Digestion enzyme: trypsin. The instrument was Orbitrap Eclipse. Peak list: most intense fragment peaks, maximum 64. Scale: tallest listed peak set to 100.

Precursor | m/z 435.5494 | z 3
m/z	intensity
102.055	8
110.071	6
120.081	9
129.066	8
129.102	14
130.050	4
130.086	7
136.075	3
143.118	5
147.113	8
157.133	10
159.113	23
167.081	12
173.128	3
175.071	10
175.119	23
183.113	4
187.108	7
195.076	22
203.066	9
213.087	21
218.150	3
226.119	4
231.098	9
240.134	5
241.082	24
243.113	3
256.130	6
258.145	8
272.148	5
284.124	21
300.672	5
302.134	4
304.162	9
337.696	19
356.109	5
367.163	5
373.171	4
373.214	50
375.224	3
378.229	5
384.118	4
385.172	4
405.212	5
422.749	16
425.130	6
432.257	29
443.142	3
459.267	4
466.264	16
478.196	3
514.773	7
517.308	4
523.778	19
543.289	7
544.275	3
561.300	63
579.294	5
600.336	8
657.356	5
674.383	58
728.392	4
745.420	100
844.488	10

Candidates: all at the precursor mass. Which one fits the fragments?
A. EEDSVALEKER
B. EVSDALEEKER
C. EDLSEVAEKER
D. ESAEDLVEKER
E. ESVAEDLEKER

A - EEDSVALEKER. Matching b and y ions: 12 for A, 4 for B, 4 for C, 4 for D and 6 for E.

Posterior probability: 99%
Interpreted peaks: 102.055 is a1 | 159.113 is int(SV-CO) | 175.071 is int(DS-CO) | 175.119 is y1 | 187.108 is int(SV) | 203.066 is int(DS) | 231.098 is a2 | 240.134 is int(EK-H2O) | 241.082 is b2-H2O | 258.145 is int(EK) | 272.148 is y4-H2O^2 | 284.124 is int(DSV-H2O) | 302.134 is int(DSV) | 304.162 is y2 | 337.696 is y5^2 | 356.109 is b3-H2O | 373.171 is int(DSVA) | 373.214 is y6^2 | 422.749 is y7^2 | 432.257 is y3 | 443.142 is b4-H2O | 466.264 is y8^2 | 514.773 is y9-H2O^2 | 523.778 is y9^2 | 543.289 is y4-H2O | 544.275 is y4-NH3 | 561.300 is y4 | 579.294 is y10-H2O^2 | 657.356 is y5-NH3 | 674.383 is y5 | 728.392 is y6-NH3 | 745.420 is y6 | 844.488 is y7